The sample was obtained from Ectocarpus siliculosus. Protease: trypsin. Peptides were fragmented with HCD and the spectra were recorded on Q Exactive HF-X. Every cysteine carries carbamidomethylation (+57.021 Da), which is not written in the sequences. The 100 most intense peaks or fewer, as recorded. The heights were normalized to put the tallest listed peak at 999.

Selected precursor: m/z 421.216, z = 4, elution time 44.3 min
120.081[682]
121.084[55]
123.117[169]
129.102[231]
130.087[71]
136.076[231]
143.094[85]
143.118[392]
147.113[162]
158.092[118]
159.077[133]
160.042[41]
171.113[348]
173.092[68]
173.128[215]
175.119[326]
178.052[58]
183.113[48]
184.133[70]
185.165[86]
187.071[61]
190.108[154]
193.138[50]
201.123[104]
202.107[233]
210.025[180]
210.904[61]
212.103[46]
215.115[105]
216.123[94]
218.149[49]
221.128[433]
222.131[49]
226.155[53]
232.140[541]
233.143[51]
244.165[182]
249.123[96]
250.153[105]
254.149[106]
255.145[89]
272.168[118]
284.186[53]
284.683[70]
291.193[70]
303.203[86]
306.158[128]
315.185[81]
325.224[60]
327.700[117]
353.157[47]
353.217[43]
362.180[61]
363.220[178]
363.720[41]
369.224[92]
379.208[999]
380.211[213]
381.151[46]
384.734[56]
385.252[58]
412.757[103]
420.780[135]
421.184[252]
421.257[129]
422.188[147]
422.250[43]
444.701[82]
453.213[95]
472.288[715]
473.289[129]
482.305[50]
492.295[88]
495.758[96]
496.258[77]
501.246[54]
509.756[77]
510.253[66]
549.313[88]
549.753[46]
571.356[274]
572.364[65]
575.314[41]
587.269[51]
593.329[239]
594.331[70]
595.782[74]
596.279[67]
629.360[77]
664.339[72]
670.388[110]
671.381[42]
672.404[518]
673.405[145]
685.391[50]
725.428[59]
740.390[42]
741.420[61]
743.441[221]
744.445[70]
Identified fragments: 120.081 imm(F), 121.084 imm(F) iso1, 158.092 y1-NH3, 159.077 a2, 175.119 y1, 187.071 b2, 190.108 y3++, 215.115 y2-NH3, 232.140 y2, 233.143 y2 iso1, 353.157 a4, 362.180 y3-NH3, 379.208 y3, 380.211 y3 iso1, 381.151 b4, 444.701 b9-NH3++, 453.213 b9++, 492.295 y4, 501.246 b10-NH3++, 509.756 b10++, 549.313 y5, 587.269 b12-NH3++, 595.782 b12++, 596.279 b12++ iso1, 664.339 y6
Possible identities:
1. DAGHKQGPNLN(deam)GLFGR, probability 99%
Mods: deamidation on N11 | Calculated monoisotopic mass: 1680.8332 Da | Cleavages seen: 9 of 15 | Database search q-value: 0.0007 | Source protein: Cytochrome c (CYC, D7FT78) | Protein positions: 23-38 | Taxon: Ectocarpus siliculosus | Observed mass: 1680.835 Da | Order taken from the database: D1-A2, G3-H4, K5-N9